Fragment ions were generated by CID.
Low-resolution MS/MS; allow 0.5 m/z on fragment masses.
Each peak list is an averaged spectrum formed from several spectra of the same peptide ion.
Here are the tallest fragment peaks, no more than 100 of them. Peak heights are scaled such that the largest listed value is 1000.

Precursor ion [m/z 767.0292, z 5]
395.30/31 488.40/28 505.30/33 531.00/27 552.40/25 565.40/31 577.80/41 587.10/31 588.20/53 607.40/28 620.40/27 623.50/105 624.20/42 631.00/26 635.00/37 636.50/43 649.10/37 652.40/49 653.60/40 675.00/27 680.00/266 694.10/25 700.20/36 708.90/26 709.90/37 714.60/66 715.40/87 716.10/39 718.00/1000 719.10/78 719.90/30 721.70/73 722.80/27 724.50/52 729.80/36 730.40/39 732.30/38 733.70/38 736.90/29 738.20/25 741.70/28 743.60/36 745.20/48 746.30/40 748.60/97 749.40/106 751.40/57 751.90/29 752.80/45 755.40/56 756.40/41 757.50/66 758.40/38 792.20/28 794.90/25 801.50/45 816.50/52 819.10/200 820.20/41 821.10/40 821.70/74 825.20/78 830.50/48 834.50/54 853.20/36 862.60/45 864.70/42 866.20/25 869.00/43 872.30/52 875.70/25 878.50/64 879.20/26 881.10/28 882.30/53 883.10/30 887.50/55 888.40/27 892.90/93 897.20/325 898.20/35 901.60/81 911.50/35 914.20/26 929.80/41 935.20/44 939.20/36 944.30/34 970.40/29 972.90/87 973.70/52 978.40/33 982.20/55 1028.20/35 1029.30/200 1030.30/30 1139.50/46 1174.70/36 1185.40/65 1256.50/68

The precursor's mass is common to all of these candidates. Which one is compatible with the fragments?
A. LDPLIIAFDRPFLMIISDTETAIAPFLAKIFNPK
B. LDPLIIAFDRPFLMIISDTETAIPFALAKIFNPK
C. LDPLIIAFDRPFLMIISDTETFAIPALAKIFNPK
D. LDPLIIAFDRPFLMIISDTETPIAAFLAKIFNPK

Selected: A, LDPLIIAFDRPFLMIISDTETAIAPFLAKIFNPK.

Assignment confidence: very high
Peak labels: y4 (505.30); b5 (552.40); y11^2+ (623.50); y12^2+ (680.00); y13^2+ (715.40); y18-H2O^2+ (972.90); y10 (1174.70)